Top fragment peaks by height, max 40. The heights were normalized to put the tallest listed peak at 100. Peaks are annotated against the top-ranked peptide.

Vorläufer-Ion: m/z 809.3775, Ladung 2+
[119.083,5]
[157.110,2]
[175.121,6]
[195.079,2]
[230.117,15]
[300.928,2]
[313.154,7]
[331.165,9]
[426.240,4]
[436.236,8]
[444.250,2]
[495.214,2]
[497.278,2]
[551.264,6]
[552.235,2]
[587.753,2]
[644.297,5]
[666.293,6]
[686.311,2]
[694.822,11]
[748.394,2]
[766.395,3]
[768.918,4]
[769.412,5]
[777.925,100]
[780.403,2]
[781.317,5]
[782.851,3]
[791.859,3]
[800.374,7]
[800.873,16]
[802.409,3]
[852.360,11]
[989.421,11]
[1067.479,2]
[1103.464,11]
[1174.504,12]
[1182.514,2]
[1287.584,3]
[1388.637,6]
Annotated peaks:
m/z 175.121: y_1 +R
m/z 436.236: y_3 +NF
m/z 551.264: y_4 +D
m/z 666.293: y_5 +D
m/z 781.317: y_6 +D
m/z 852.360: y_7 +A
m/z 989.421: y_8 +H
m/z 495.214: y_8^2
m/z 1103.464: y_9 +N
m/z 552.235: y_9^2
m/z 1174.504: y_10 +A
m/z 587.753: y_10^2
m/z 1287.584: y_11 +L
m/z 644.297: y_11^2
m/z 1388.637: y_12 +T
m/z 694.822: y_12^2
m/z 230.117: b_2 +TQ
m/z 331.165: b_3 +T
m/z 444.250: b_4 +L
m/z 766.395: b_7 +ANH
m/z 1067.479: b_10 +ADD
m/z 1182.514: b_11 +D
m/z 157.110: y_1-H2O
m/z 686.311: y_12-NH3^2
m/z 313.154: b_3-H2O
m/z 426.240: b_4-H2O
m/z 497.278: b_5-H2O
m/z 800.374: parent-H2O^2
Putative peptide: TQTLANHADDDNFR
Match probability: 99%
Modifications: none
Monoisotopic mass: 1616.7179 Da
Bonds covered: 11 of 13
Source protein: Glycine--tRNA ligase beta subunit (glyS, A0ABM9UZX7)
Position in protein: 565-578
Observed mass: 1616.740 Da

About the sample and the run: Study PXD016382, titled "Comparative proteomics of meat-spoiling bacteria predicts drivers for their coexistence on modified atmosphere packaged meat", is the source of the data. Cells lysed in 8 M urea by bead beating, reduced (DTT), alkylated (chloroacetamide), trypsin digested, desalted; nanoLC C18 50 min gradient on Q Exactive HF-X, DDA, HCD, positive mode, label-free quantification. Sample details: material: bacterial cells; medium: meat simulation medium; time: exponential growth phase. The protease used was trypsin. Acquisition details: instrument Q Exactive HF-X, fragmentation HCD.